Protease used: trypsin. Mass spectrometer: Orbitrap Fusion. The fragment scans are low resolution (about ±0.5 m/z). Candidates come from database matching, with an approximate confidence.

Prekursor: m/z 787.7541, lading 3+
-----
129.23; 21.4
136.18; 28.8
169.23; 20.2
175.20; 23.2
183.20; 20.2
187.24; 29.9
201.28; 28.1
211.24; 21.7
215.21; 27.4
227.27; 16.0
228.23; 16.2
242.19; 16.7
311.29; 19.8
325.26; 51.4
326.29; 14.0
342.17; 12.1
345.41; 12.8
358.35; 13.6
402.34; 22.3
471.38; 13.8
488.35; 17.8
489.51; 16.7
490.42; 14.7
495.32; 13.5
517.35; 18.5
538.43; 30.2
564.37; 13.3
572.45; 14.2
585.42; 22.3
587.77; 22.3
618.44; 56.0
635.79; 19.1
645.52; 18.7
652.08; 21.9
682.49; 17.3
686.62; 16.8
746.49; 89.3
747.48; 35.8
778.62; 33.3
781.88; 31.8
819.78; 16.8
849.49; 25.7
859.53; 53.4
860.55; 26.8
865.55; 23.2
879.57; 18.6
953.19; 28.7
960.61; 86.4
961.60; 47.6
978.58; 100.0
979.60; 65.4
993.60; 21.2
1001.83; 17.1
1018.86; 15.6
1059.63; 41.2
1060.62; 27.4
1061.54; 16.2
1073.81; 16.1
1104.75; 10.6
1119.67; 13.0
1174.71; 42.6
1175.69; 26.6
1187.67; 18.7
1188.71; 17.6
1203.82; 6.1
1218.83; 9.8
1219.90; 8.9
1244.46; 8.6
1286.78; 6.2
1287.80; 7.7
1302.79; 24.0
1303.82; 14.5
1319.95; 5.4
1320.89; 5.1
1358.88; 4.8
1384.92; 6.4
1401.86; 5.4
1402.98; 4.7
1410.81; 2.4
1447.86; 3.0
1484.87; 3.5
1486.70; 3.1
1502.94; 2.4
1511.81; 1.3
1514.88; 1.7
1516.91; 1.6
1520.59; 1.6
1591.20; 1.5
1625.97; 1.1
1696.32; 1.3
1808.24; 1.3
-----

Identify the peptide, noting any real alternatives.
LPFITNYEPVQVTLQTDQVR
Certainty: very high

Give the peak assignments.
immonium Y (136.18), y1 (175.20), a2 (183.20), b2 (211.24), b3 (358.35), y3 (402.34), b4 (471.38), y4 (517.35), b9++ (538.43), b5 (572.45), y10-H2O++ (585.42), b10++ (587.77), y5 (618.44), b11++ (652.08), b6 (686.62), y6 (746.49), y6 iso1 (747.48), p-H2O+++ (781.88), b7 (849.49), y7 (859.53), y7 iso1 (860.55), y8 (960.61), y8 iso1 (961.60), b8 (978.58), b8 iso1 (979.60), y17-H2O++ (993.60), y9 (1059.63), y9 iso1 (1060.62), b10 (1174.71), b10 iso1 (1175.69), y10 (1187.67), y10 iso1 (1188.71), y11 (1286.78), b11 (1302.79), b11 iso1 (1303.82), b12-NH3 (1384.92), b12 (1401.86), b12 iso1 (1402.98), b13-H2O (1484.87), b13 (1502.94)

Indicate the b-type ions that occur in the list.
b2, b3, b4, b5, b6, b7, b8, b9, b10, b11, b12 and b13.